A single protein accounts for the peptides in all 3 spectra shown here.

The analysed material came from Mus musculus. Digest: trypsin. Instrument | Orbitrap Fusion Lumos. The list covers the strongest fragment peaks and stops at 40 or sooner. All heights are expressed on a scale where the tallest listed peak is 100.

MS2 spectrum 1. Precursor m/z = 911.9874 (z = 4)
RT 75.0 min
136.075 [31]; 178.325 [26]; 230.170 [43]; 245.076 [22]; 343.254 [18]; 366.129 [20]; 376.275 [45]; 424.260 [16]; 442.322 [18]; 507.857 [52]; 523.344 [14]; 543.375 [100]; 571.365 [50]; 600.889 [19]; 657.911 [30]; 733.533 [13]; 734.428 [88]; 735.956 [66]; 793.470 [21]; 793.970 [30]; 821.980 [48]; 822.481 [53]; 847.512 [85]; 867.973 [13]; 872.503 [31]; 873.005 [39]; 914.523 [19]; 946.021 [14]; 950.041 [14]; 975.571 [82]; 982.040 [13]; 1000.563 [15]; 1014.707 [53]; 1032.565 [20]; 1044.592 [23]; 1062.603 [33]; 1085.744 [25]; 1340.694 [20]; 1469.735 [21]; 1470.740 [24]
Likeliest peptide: [+229.1629]-IVEYLQSYDEITAM[+15.9949]TGDGVNDAPALK[+229.1629]K[+229.1629] 0.99
What each peak is: y1 = 376.28, y2 = 733.53, y5 = 1014.71, y5++ = 507.86, y6 = 1085.74, y6++ = 543.38, y7++ = 600.89, y8++ = 657.91, y10++ = 735.96, y11++ = 793.47, y12++ = 821.98, y13++ = 872.50, y14++ = 946.02, b1 = 343.25, b2 = 442.32, b3 = 571.37, b4 = 734.43, b5 = 847.51, b6 = 975.57, b7 = 1062.60, b9 = 1340.69, b10 = 1469.74, b7-H2O = 1044.59, internal-DE = 245.08, internal-SYD = 366.13, immonium Y = 136.08, whole tag = 230.17, y11++ isotope = 793.97, y12++ isotope = 822.48, y13++ isotope = 873.01, b10 isotope = 1470.74

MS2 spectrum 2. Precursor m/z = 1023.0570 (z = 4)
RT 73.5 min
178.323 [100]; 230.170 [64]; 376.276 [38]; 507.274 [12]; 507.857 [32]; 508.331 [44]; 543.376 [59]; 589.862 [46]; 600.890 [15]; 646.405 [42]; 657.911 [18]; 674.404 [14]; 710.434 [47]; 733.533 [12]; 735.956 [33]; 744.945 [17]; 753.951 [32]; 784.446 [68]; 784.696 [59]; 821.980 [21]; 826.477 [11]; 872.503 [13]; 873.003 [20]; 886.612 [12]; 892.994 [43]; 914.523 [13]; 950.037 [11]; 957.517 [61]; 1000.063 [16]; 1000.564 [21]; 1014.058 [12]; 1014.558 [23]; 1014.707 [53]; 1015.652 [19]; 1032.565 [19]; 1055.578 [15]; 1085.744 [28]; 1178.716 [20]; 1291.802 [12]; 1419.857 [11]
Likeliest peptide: [+229.1629]-SK[+229.1629]IVEYLQSYDEITAM[+15.9949]TGDGVNDAPALK[+229.1629]K[+229.1629] 0.90
What each peak is: y1 = 376.28, y2 = 733.53, y5 = 1014.71, y5++ = 507.86, y6 = 1085.74, y6++ = 543.38, y7++ = 600.89, y8++ = 657.91, y10++ = 735.96, y12++ = 821.98, y13++ = 872.50, b4 = 886.61, b5 = 1015.65, b5++ = 508.33, b6 = 1178.72, b6++ = 589.86, b7 = 1291.80, b7++ = 646.41, b8 = 1419.86, b8++ = 710.43, b9++ = 753.95, b11++ = 892.99, b12++ = 957.52, b13++ = 1014.06, b9-H2O++ = 744.95, b10-H2O++ = 826.48, b14-H2O++ = 1055.58, whole tag = 230.17, y13++ isotope = 873.00, b13++ isotope = 1014.56

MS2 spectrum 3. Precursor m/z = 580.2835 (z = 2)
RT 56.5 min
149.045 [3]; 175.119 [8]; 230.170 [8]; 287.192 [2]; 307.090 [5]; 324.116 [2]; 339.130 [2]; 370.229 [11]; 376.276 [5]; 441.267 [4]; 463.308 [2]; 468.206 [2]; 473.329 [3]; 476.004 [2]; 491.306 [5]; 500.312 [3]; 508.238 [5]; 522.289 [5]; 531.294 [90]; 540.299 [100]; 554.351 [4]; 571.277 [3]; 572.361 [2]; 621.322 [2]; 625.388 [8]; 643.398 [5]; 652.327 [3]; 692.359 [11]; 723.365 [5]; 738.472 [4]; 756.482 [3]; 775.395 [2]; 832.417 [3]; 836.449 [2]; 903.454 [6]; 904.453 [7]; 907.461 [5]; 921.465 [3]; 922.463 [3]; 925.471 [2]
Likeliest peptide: [+229.1629]-GT[+79.9663]AIAIC[+45.9877]R 0.99
What each peak is: y1 = 175.12, y2 = 324.12, y4 = 508.24, y5 = 621.32, y6 = 692.36, b1 = 287.19, b2 = 468.21, b4 = 652.33, b5 = 723.37, b6 = 836.45, y2-NH3 = 307.09, y7-H3PO4 = 775.40, b2-H3PO4 = 370.23, b3-H3PO4 = 441.27, b4-H3PO4 = 554.35, b5-H3PO4 = 625.39, b6-H3PO4 = 738.47, precursor-H3PO4++ = 531.29, precursor-H2O++ = 571.28, whole tag = 230.17

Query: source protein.
Sarcoplasmic/endoplasmic reticulum calcium ATPase 1 (Atp2a1, Q8R429).

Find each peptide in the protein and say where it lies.
GTAIAICR (630-637), SKIVEYLQSYDEITAMTGDGVNDAPALKK (685-713), IVEYLQSYDEITAMTGDGVNDAPALKK (687-713).

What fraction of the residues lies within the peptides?
37 of 994 residues covered (4%).